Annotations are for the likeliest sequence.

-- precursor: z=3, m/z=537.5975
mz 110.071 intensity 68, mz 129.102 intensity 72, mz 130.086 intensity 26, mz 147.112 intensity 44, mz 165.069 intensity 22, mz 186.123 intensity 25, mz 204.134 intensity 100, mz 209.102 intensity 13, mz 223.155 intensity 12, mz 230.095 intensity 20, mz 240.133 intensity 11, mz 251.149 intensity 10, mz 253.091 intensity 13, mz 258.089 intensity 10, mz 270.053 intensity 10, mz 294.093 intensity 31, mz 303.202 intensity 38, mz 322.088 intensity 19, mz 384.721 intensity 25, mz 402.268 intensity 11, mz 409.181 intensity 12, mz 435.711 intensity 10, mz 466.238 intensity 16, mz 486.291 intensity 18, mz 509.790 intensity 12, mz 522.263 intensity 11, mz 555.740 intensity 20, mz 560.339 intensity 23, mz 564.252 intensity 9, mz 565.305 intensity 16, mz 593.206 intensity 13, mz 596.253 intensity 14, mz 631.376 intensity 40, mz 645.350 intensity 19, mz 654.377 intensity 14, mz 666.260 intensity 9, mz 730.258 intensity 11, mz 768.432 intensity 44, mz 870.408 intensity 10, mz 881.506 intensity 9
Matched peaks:
110.07 H immonium
129.10 y1-18
130.09 y1-17
147.11 y1
186.12 y2-18
204.13 y2
209.10 internal HA
223.16 internal HI-28
251.15 internal HI
253.09 internal DH
258.09 b2-64
294.09 a2
303.20 y3
322.09 b2
384.72 y8^2+
402.27 y4
409.18 internal GVDH
486.29 y5-17
509.79 y10^2+
560.34 y6
593.21 b5
596.25 b11-18^2+
631.38 y7
645.35 y13^2+
666.26 b6-64
730.26 b6
768.43 y8
Likeliest peptide: M(+15.99)C(+71.04)GVDHIHAGTVVGK
Match confidence: 90%
PTMs: oxidation on M1 and propionamide on C2
Formula: C67H111N21O21S2
Explained intensity: 81%
Cleavages seen: 10 of 14
From protein: Ribulose bisphosphate carboxylase large chain (rbcL, Q9TK52)
Protein positions: 323-337
Species: Phaeodactylum tricornutum

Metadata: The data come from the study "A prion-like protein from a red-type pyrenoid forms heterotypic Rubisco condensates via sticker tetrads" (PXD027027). The analysed material came from Phaeodactylum tricornutum CCAP 1055/1. Recorded for this sample: strain: CCAP 1055/1; material: cells, soluble lysate fraction; extract: anti-Rubisco co-immunoprecipitation. Enzyme: trypsin. Spectra were recorded on Q Exactive using HCD fragmentation.